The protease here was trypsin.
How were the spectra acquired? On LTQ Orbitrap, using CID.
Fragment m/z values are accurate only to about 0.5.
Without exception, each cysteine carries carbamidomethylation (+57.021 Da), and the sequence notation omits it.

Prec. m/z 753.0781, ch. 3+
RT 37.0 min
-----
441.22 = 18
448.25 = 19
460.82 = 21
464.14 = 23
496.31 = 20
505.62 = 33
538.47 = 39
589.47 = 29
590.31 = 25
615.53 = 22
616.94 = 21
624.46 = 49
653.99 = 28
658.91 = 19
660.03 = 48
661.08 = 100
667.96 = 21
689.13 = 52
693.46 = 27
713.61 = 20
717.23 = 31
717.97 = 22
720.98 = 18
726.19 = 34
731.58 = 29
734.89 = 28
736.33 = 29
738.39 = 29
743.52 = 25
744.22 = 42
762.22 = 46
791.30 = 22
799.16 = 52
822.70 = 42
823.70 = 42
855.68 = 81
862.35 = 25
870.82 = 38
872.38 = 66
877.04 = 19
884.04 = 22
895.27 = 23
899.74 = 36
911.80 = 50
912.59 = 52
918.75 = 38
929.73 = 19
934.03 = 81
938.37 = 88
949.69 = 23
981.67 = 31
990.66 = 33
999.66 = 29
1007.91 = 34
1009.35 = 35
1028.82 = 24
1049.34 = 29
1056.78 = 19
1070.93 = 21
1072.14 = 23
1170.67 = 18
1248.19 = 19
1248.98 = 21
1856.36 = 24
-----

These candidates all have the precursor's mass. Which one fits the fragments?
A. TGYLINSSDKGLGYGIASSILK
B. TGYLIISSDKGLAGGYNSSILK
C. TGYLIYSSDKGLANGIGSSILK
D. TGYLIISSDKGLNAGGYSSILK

Answer B: TGYLIISSDKGLAGGYNSSILK.

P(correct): 0.99
Interpreted peaks: {"y8^2": 441.22, "b12^2": 624.46, "y13^2": 653.99, "b13^2": 660.03, "y6 or b6": 661.08, "b14^2": 689.13, "b15^2": 717.23, "y16^2 or b16^2": 799.16, "b17^2 or y17^2": 855.68, "b18^2": 899.74, "y18^2": 911.80, "y9": 938.37, "b20^2": 999.66, "y10": 1009.35}